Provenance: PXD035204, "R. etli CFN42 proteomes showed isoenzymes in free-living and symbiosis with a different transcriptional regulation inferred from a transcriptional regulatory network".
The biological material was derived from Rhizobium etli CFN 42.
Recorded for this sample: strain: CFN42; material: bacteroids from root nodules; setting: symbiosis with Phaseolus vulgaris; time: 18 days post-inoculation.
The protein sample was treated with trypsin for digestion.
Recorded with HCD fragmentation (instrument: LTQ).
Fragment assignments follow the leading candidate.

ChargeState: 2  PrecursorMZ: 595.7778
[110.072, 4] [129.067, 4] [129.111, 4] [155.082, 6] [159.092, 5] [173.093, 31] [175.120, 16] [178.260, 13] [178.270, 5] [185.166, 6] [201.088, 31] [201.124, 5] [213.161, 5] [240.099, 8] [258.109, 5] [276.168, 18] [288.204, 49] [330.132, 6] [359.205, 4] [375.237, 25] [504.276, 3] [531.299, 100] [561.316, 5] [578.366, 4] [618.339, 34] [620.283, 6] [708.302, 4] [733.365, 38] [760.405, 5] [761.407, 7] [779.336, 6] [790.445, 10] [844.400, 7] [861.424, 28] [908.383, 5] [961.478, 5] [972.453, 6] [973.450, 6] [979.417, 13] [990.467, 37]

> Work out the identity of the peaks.
y(1) +R 175.12, y(2) +T 276.17, y(3) +V 375.24, y(4) +W 561.32, y(5) +G 618.34, y(6) +D 733.37, y(7) +Q 861.42, y(8) +E 990.47, b(2) +AQ[Deamidated] 201.09, b(3) +E 330.13, y(7)-NH3 844.40, y(8)-H2O 972.45, y(8)-NH3 973.45, a(2) 173.09, internal VT 201.12, internal EQ-H2O 240.10, internal EQ 258.11, W immonium 159.09

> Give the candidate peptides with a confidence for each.
AQ[Deamidated]EQDGWVTR
Assignment confidence: secure

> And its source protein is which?
NADH-ubiquinone oxidoreductase chain E protein (nuoE1, Q2K9S9), residues 49 to 58.

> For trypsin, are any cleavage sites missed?
No missed cleavages.

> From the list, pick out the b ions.
b2 and b3.

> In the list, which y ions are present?
y1, y2, y3, y4, y5, y6, y7 and y8.